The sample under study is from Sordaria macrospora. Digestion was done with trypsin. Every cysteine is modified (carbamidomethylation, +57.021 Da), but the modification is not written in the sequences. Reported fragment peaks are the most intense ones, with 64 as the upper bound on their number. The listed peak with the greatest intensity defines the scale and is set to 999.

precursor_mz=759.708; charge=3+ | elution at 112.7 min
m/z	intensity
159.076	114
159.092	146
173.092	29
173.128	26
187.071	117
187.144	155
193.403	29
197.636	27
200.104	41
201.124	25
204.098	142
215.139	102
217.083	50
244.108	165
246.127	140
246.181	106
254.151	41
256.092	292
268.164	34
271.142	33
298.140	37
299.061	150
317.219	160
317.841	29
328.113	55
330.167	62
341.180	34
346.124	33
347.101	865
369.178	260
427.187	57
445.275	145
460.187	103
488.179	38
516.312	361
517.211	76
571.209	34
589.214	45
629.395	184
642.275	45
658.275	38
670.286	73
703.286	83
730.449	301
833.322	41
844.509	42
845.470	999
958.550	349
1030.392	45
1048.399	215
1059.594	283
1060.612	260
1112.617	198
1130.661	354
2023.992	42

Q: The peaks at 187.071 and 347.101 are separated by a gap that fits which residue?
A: The peaks are 160.030 apart, matching cysteine (C) with carbamidomethylation with residue mass 160.031.

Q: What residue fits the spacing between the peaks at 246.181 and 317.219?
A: The gap amounts to 71.038; the matching residue is alanine (A) at residue mass 71.037.

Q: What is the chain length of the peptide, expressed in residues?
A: The peptide is 21 residues long.

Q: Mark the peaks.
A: {"246.181": "y2 +VK", "317.219": "y3 +A", "445.275": "y4 +Q", "516.312": "y5 +A", "629.395": "y6 +L", "730.449": "y7 +T", "845.470": "y8 +D", "958.550": "y9 +L", "1059.594": "y10 +T", "187.071": "b2 +DA", "347.101": "b3 +C", "460.187": "b4 +I", "517.211": "b5 +G", "703.286": "b6 +W", "1048.399": "b9 +EDT", "1112.617": "y11-H2O", "1030.392": "b9-H2O", "159.076": "a2", "173.092": "int. AT", "173.128": "int. TV-CO", "187.144": "int. TL-CO", "200.104": "int. AQ", "201.124": "int. TV", "215.139": "int. TL", "217.083": "int. DT", "244.108": "int. GW", "328.113": "int. EDT-H2O", "330.167": "int. TLD", "346.124": "int. EDT", "488.179": "int. GWED", "159.092": "immonium W"}

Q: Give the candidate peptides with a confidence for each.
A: {"DACIGWEDTVATLDTLAQAVK": "high, 99%"}

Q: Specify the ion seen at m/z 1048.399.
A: m/z 1048.399 represents b9, namely the first 9 residues (DACIGWEDT), charge 1+.

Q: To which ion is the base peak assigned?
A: That peak, m/z 845.470, is y8: the last 8 residues (DTLAQAVK), charge 1+.

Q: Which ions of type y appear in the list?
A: y2, y3, y4, y5, y6, y7, y8, y9 and y10.

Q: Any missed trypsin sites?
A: None were missed.